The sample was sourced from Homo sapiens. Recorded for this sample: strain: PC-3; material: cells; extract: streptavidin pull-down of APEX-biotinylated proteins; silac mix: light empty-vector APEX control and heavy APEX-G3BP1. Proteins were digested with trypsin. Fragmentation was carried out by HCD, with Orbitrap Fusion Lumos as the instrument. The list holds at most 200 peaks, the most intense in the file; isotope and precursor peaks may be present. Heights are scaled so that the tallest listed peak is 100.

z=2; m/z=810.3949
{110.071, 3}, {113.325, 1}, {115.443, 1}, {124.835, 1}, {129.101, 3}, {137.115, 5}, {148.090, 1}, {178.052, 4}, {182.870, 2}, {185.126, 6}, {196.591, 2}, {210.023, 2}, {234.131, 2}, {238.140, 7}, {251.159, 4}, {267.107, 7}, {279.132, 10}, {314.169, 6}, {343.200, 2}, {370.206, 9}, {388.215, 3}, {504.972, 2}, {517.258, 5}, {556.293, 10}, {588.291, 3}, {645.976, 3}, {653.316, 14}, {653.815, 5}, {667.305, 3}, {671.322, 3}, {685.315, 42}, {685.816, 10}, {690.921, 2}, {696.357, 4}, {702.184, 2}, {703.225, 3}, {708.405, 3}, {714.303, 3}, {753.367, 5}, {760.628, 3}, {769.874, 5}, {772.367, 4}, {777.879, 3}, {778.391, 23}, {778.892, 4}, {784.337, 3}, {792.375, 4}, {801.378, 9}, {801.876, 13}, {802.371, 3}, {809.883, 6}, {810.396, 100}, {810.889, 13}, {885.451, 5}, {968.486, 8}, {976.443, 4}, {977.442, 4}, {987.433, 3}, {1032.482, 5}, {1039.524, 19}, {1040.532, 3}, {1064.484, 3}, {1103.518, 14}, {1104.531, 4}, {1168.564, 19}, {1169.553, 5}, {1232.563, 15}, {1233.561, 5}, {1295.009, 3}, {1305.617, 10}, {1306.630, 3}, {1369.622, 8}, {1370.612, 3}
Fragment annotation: y1 +R[Label:13C(6)15N(4)] 185.126 | y2 +E 314.169 | y4 +LE 556.293 | y5 +D 671.322 | y6 +T 772.367 | y7 +I 885.451 | y8 +M[Oxidation] 1032.482 | y9 +A 1103.518 | y10 +E 1232.563 | y11 +H 1369.622 | y11(2+) 685.315 | y12(2+) +K[Label:13C(6)15N(2)] 753.367 | b2 +NK[Label:13C(6)15N(2)] 251.159 | b3 +H 388.215 | b4 +E 517.258 | b5 +A 588.291 | b9 1064.484 | y5-H2O 653.316 | y8-CH4SO 968.486 | y9-CH4SO 1039.524 | y10-CH4SO 1168.564 | y11-CH4SO 1305.617 | b2-NH3 234.131 | b3-H2O 370.206 | precursor-CH4SO(2+) 778.391 | precursor-H2O(2+) 801.378 | precursor-NH3(2+) 801.876 | HE internal 267.107 | imm(H) 110.071 | y11(2+) iso1 685.816 | precursor-CH4SO(2+) iso1 778.892 | precursor-NH3(2+) iso1 802.371 | y9-CH4SO iso1 1040.532 | y10 iso1 1233.561 | y11-CH4SO iso1 1306.630
Suggested sequence: NK[Label:13C(6)15N(2)]HEAM[Oxidation]ITDLEER[Label:13C(6)15N(4)], confident
Monoisotopic mass: 1618.7740 Da
Precursor mass error: +0.8 ppm
Backbone bonds with an ion: 11 of 12
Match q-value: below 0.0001
Source protein: Myosin-9 (MYH9, P35579)
Organism: Homo sapiens